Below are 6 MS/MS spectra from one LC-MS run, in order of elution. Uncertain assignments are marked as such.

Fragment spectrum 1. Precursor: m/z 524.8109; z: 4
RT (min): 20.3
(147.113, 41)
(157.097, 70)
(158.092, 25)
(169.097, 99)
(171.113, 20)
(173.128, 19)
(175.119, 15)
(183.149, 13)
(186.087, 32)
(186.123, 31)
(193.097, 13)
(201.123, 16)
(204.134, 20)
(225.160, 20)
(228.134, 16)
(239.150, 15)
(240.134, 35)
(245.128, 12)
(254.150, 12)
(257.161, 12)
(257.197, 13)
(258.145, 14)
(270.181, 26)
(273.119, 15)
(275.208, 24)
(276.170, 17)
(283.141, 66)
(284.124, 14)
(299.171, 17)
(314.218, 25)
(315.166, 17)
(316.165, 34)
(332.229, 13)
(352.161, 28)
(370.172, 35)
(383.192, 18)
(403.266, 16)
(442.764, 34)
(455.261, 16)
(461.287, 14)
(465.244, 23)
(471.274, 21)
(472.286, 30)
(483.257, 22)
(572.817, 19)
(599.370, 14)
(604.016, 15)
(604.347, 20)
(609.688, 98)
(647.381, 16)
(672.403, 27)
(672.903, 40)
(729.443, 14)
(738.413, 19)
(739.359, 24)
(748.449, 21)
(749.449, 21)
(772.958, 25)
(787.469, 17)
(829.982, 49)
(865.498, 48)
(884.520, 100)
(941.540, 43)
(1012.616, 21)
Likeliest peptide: GVIPANSIFK[Carbamidomethyl]KPGEVVQKK - more likely than not, 65% / GVIPANSIFKK[Carbamidomethyl]PGEVVQKK - less likely, 10%
Positional isomers that this scan does not fully resolve.
Fragment annotation, taking the likeliest candidate: y1 = 147.113; y2 = 275.208; y3 = 403.266; y7 = 787.469; y8 = 884.520; y8^2 = 442.764; y9 = 1012.616; y10^2 = 599.370; y11^2 = 672.903; y12^2 = 729.443; y13^2 = 772.958; y14^2 = 829.982; y15^2 = 865.498; y16^3 = 609.688; y17^3 = 647.381; b2 = 157.097; b3 = 270.181; y2-18 = 257.197; internal ANS = 273.119; internal PAN = 283.141; internal PGE = 284.124; internal NSI = 315.166; internal PANS = 370.172; internal PGEV = 383.192; internal FK[Carbamidomethyl]K = 461.287; internal PANSI = 483.257

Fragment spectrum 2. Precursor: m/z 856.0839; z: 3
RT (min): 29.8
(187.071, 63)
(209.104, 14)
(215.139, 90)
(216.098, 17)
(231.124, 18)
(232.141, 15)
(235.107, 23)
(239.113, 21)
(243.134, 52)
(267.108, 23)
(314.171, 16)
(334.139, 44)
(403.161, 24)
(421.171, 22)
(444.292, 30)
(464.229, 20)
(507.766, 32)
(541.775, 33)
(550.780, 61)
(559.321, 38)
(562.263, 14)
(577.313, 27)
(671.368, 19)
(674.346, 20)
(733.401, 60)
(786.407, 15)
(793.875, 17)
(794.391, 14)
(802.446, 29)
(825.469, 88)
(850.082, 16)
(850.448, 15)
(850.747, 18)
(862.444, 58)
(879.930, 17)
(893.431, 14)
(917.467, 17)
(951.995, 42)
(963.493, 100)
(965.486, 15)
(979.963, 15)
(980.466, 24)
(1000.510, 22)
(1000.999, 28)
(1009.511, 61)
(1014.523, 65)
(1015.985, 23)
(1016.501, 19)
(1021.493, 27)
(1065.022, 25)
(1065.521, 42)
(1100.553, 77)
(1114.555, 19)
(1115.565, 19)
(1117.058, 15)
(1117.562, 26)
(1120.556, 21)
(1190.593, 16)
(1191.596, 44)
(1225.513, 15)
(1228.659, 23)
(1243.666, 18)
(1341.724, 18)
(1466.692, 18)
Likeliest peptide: GEFSQN[Deamidated]GFKNDLKHTEGVLSMAR - highly likely, 90% / GEFSQNGFKN[Deamidated]DLKHTEGVLSMAR - less likely, 5%
Positional isomers that this scan does not fully resolve.
Share of listed intensity explained: 52%
From protein: Peptidyl-prolyl cis-trans isomerase (ppiB, C7G6M5)
Residues the ladder does not order: G1-E2, G7-D11, L12-K13, G17-V18, S20-R23
Fragment annotation, taking the likeliest candidate: y4 = 464.229; y5 = 577.313; y7 = 733.401; y8 = 862.444; y9 = 963.493; y10 = 1100.553; y10^2 = 550.780; y12 = 1341.724; y12^2 = 671.368; y17^2 = 951.995; y18^2 = 1009.511; y20^2 = 1117.058; y21^2 = 1190.593; b2 = 187.071; b3 = 334.139; b4 = 421.171; b11 = 1225.513; b13 = 1466.692; y10-18^2 = 541.775; y18-18^2 = 1000.510; y18-17^2 = 1000.999; y19-17^2 = 1065.022; b4-18 = 403.161; precursor-18^3 = 850.082; internal SQ = 216.098; internal FS = 235.107; internal HT = 239.113; y19-17^2 M+1 = 1065.521; y20^2 M+1 = 1117.562

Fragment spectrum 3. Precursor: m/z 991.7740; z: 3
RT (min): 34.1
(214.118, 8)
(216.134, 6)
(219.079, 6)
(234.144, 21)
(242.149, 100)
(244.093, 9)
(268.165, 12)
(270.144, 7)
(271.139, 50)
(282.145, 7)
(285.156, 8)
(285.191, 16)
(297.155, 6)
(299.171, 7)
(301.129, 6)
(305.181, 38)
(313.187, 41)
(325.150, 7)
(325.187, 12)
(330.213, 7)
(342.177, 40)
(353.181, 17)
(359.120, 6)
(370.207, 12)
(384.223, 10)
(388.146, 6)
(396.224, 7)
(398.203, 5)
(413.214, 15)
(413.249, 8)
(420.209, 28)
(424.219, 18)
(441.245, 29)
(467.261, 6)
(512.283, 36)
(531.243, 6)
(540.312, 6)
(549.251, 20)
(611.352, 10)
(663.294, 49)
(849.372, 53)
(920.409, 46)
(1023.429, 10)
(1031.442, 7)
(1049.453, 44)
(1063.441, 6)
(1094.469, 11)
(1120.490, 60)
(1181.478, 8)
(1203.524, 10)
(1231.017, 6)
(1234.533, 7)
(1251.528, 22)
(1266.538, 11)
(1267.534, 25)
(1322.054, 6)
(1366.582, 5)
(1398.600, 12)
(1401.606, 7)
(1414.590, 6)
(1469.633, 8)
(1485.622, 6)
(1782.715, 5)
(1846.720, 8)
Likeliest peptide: AVAAQAVNSDAKDM[Oxidation]DAFMAEAWNEDASK selected as M+1 - highly likely, 95%
Share of listed intensity explained: 84%
From protein: Elongation factor Ts (tsf, C7GBS4)
Residues the ladder does not order: A1-V2, N8-D10, A11-K12, D13-D15, S27-K28
Fragment annotation: y2 = 234.144; y3 = 305.181; y4 = 420.209; y5 = 549.251; y6 = 663.294; y7 = 849.372; y8 = 920.409; y9 = 1049.453; y10 = 1120.490; y11 = 1251.528; y12 = 1398.600; y13 = 1469.633; y16 = 1846.720; y18^2 = 1023.429; y21^2 = 1181.478; y22^2 = 1231.017; y23^2 = 1266.538; y26^2 = 1401.606; b3 = 242.149; b4 = 313.187; b5 = 441.245; b6 = 512.283; b7 = 611.352; y2-18 = 216.134; y5-18 = 531.243; y9-18 = 1031.442; y16-64 = 1782.715; y23-64^2 = 1234.533; y24-17^2 = 1322.054; b5-17 = 424.219; b23-18^2 = 1203.524; a4 = 285.191; a5 = 413.249; internal VN = 214.118; internal NE = 244.093; internal AAQ = 271.139; internal AVN = 285.156; internal QAV = 299.171; internal WN = 301.129; internal AAQA = 342.177; internal NED = 359.120; internal VAAQ = 370.207; internal NSDA = 388.146; internal QAVN = 413.214

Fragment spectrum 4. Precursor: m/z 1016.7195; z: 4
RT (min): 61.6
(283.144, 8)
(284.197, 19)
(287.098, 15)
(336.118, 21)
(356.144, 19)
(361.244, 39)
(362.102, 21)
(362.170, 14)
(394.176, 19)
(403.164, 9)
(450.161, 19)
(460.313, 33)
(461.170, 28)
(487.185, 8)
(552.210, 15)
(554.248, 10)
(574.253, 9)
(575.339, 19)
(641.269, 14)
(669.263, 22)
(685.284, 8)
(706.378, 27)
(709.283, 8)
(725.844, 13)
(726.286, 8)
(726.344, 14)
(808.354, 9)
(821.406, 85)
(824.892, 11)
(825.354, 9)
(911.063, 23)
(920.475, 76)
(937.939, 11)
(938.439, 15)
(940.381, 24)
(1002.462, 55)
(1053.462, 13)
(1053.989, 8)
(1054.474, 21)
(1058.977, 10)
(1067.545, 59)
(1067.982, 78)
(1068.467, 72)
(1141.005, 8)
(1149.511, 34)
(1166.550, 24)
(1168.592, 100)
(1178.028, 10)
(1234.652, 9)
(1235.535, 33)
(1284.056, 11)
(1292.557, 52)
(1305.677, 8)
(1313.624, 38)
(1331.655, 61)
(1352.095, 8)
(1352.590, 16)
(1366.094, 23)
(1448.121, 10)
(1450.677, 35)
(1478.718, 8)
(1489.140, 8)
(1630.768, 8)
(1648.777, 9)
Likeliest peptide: LC[Carbamidomethyl]EEHGVDLIFHPTPEEMYGDNFYTFVDMDVLTK selected as M+2 - almost certain, 99%
Share of listed intensity explained: 85%
From protein: Pantothenate synthetase (panC, C7GCJ0)
Residues the ladder does not order: L1-E3, E4-H5, P13-T14, P15-E16, L32-K34
Fragment annotation: y3 = 361.244; y4 = 460.313; y5 = 575.339; y6 = 706.378; y7 = 821.406; y8 = 920.475; y9 = 1067.545; y10 = 1168.592; y11 = 1331.655; y12 = 1478.718; b3 = 403.164; b5 = 669.263; b6 = 726.286; b7 = 825.354; b8 = 940.381; b9 = 1053.462; b10 = 1166.550; b11 = 1313.624; b12 = 1450.677; b12^2 = 725.844; b14 = 1648.777; b14^2 = 824.892; b16^2 = 937.939; b17^2 = 1002.462; b18^2 = 1067.982; b19^2 = 1149.511; b20^2 = 1178.028; b21^2 = 1235.535; b22^2 = 1292.557; b23^2 = 1366.094; b23^3 = 911.063; b14-18 = 1630.768; b18-18^2 = 1058.977; b22-17^2 = 1284.056; b25-18^2 = 1489.140; a5 = 641.269; internal GDN = 287.098; internal YGD = 336.118; internal PEE = 356.144; internal DMD = 362.102; internal FVD = 362.170; internal YGDN = 450.161; internal VDMD = 461.170; internal PEEM = 487.185; internal PTPEE = 554.248; internal PTPEEM = 685.284; b12^2 M+1 = 726.344; b16^2 M+1 = 938.439; b9 M+1 = 1054.474

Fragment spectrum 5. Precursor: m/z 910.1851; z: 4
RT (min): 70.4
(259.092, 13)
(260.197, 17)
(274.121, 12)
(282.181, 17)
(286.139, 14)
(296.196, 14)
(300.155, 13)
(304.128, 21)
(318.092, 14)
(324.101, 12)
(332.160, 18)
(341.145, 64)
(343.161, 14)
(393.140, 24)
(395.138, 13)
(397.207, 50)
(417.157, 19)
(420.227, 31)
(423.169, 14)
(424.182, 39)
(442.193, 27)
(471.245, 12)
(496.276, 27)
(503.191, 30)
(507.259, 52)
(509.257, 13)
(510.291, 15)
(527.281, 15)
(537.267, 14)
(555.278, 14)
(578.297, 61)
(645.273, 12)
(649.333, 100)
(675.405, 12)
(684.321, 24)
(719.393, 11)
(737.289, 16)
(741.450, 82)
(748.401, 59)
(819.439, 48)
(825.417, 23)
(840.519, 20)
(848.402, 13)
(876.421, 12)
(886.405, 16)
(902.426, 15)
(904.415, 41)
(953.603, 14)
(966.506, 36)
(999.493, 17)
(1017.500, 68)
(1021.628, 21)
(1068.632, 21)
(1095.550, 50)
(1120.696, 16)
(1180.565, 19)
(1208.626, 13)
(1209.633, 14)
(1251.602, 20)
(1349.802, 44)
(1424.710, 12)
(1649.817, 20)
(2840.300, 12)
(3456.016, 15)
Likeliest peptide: VGGGDSFGGGLIYAC[Carbamidomethyl]LNDYAPQDTIEFAVAASC[Carbamidomethyl]LK selected as M+1 - highly likely, 85%
Share of listed intensity explained: 59%
From protein: 2-dehydro-3-deoxygluconokinase (kdgK_1, C7G721)
Residues the ladder does not order: V1-L11, C15-A20, P21-Q22, D23-T24, L34-K35
Fragment annotation: y2 = 260.197; y3 = 420.227; y4 = 507.259; y5 = 578.297; y6 = 649.333; y7 = 748.401; y8 = 819.439; y9 = 966.506; y10 = 1095.550; y11 = 1208.626; y13 = 1424.710; y15 = 1649.817; y15^2 = 825.417; b11 = 904.415; b12 = 1017.500; b13 = 1180.565; b14 = 1251.602; b11-18 = 886.405; b12-18 = 999.493; a11 = 876.421; internal C[Carbamidomethyl]L = 274.121; internal YAP = 332.160; internal PQD = 341.145; internal LND = 343.161; internal NDY = 393.140; internal YAC[Carbamidomethyl] = 395.138; internal PQDT = 442.193; internal C[Carbamidomethyl]LND = 503.191; internal PQDTI = 555.278; internal PQDTIE = 684.321; y11 M+1 = 1209.633

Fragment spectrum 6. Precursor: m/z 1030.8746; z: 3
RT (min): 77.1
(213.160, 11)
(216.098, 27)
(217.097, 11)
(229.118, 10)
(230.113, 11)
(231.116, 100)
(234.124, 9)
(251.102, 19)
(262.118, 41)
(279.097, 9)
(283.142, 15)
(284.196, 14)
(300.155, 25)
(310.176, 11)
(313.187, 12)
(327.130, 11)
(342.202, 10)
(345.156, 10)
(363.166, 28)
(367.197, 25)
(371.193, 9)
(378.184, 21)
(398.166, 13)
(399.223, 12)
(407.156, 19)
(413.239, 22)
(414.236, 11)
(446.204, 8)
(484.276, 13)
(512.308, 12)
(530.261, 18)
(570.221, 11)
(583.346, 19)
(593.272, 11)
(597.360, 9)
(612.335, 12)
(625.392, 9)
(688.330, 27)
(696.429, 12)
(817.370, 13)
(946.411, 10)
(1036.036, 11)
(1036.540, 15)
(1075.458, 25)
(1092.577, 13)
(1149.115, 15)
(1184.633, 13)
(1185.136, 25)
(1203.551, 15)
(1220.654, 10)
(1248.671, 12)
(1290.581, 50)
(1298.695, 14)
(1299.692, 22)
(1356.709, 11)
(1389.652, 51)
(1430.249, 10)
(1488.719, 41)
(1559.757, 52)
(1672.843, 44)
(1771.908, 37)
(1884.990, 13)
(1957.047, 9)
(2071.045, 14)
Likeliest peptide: MVFNTGAALLDAIVLAVVSKEEEGTYGYK selected as M+2 - almost certain, 98%
Share of listed intensity explained: 76%
From protein: Transcriptional regulator, PadR family (RIL182_01084, C7G6H6)
Residues the ladder does not order: M1-V2, N4-T5, G6-A7, D11-A12, G24-T25, Y28-K29
Fragment annotation: y2 = 310.176; y3 = 367.197; y4 = 530.261; y6 = 688.330; y7 = 817.370; y8 = 946.411; y9 = 1075.458; y10 = 1203.551; y11 = 1290.581; y12 = 1389.652; y13 = 1488.719; y14 = 1559.757; y15 = 1672.843; y16 = 1771.908; y17 = 1884.990; y19 = 2071.045; y19^2 = 1036.036; y20^2 = 1092.577; y21^2 = 1149.115; y22^2 = 1184.633; y24^2 = 1248.671; b2 = 231.116; b3 = 378.184; b5 = 593.272; internal IV = 213.160; internal NT = 216.098; internal LD = 229.118; internal TGA = 230.113; internal FN-28 = 234.124; internal FN = 262.118; internal AIV = 284.196; internal LDA = 300.155; internal GAAL = 313.187; internal LLD = 342.202; internal FNT-18 = 345.156; internal FNT = 363.166; internal DAIV = 399.223; internal ALLD = 413.239; y19^2 M+1 = 1036.540; y22^2 M+1 = 1185.136

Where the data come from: The sample is from Roseburia intestinalis L1-82. The study asks how the gut Firmicute Roseburia intestinalis degrades dietary β-mannans. Cultures grown on YCFA with glucose or acetylated galactoglucomannan (AcGGM) as sole carbon source were compared by label-free proteomics of gel-fractionated proteins. Mid-exponential cultures; bead-beating lysis, TCA precipitation, SDS-PAGE cut into five slices, in-gel tryptic digestion, C18 ZipTip desalting; nanoLC-MS/MS on Q Exactive; MaxQuant label-free quantification. Recorded for this sample: strain: L1-82; genome: PRJNA30005; medium: YCFA with 0.5% glucose; time: mid-exponential phase. Protease used: trypsin. MS/MS on Q Exactive, fragmentation by HCD.